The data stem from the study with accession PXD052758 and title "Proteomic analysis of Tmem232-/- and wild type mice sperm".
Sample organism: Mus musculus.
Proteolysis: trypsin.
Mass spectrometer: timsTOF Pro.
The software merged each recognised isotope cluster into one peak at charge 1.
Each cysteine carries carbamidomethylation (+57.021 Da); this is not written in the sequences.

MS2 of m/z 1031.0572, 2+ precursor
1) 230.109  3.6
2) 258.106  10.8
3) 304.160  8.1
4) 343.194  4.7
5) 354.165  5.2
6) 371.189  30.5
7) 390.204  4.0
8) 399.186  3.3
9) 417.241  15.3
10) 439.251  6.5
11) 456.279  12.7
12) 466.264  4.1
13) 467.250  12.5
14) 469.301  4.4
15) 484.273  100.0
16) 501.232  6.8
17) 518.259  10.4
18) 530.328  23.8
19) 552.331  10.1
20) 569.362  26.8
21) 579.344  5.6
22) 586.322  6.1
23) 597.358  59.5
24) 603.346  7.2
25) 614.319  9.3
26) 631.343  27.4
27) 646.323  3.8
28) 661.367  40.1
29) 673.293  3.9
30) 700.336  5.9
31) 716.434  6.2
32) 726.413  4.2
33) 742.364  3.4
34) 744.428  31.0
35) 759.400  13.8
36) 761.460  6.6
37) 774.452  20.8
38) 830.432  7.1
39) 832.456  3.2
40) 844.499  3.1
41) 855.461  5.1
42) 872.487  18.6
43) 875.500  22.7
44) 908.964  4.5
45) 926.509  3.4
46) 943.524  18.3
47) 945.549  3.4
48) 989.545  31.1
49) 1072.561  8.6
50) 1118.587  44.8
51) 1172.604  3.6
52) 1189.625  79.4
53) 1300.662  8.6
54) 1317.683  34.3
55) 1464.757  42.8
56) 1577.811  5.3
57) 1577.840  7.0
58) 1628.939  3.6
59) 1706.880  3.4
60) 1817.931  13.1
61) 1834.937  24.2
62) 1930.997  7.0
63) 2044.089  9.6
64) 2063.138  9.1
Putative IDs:
1) ILQEIFQAENTIMLLER - 99%
Modified residues: none
Calculated monoisotopic mass: 2060.0976 Da
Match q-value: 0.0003
From protein: Tektin-5 (Tekt5, G5E8A8)
Protein's organism: Mus musculus
Neutral mass: 2060.100 Da
Residues whose order the peaks leave open: E16-R17
Fragment assignments: internal-QE = 258.106; y2 = 304.160; internal-EIF = 390.204; y3 = 417.241; a4 = 456.279; b4-H2O = 466.264; b4-NH3 = 467.250; b4 = 484.273; internal-QEIF = 518.259; y4 = 530.328; a5 = 569.362; b5-H2O = 579.344; b5 = 597.358; y5 = 661.367; a6 = 716.434; b6-H2O = 726.413; b6 = 744.428; y6 = 774.452; b7-NH3 = 855.461; b7 = 872.487; y7 = 875.500; y15-H2O²⁺ = 908.964; b8 = 943.524; y8 = 989.545; b9 = 1072.561; y9 = 1118.587; y10-NH3 = 1172.604; y10 = 1189.625; y11-NH3 = 1300.662; y11 = 1317.683; y12 = 1464.757; y13 = 1577.840; y14 = 1706.880; y15 = 1834.937; y16-NH3 = 1930.997